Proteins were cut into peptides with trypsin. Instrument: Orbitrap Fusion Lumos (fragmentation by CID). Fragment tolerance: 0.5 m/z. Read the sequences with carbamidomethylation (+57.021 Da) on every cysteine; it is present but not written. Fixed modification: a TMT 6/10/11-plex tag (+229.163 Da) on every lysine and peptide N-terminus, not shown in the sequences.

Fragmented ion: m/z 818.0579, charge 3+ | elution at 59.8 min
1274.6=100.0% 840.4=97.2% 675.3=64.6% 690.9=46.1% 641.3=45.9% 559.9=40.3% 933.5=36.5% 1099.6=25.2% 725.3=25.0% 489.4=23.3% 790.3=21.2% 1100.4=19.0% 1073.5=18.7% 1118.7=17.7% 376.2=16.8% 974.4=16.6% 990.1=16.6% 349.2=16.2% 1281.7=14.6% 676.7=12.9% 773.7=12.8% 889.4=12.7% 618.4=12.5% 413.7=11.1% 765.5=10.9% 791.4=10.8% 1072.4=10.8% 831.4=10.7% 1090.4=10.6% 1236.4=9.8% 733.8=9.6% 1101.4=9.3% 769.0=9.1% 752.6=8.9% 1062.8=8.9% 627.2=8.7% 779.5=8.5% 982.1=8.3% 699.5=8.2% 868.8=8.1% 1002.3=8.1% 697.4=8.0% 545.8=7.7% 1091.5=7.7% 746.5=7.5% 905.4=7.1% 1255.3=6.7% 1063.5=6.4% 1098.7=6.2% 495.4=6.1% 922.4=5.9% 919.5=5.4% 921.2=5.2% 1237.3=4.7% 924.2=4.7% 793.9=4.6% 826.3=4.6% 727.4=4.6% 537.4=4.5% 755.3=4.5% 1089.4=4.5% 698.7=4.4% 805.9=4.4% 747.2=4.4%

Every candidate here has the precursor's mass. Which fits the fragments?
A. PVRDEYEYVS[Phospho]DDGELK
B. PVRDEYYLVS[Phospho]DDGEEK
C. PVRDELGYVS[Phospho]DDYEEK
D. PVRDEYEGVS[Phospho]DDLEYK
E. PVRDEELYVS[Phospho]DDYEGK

Answer: A
Number of matched b and y ions: 21 for A, 10 for B, 7 for C, 10 for D and 8 for E.

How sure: almost certain, 99%
Fragment annotation:
376.2,y(1)
489.4,y(2)
618.4,y(3)
675.3,y(4)
790.3,y(5)
905.4,y(6)
1072.4,y(7)
1063.5,y(15)^2
697.4,b(4)
349.2,b(4)^2
826.3,b(5)
413.7,b(5)^2
495.4,b(6)^2
1118.7,b(7)
559.9,b(7)^2
1281.7,b(8)
641.3,b(8)^2
690.9,b(9)^2
889.4,b(12)^2
974.4,y(7)-H3PO4
1073.5,y(8)-H3PO4
725.3,b(10)-H3PO4^2
840.4,b(12)-H3PO4^2
933.5,b(14)-H3PO4^2
990.1,b(15)-H3PO4^2
791.4,y(5) iso1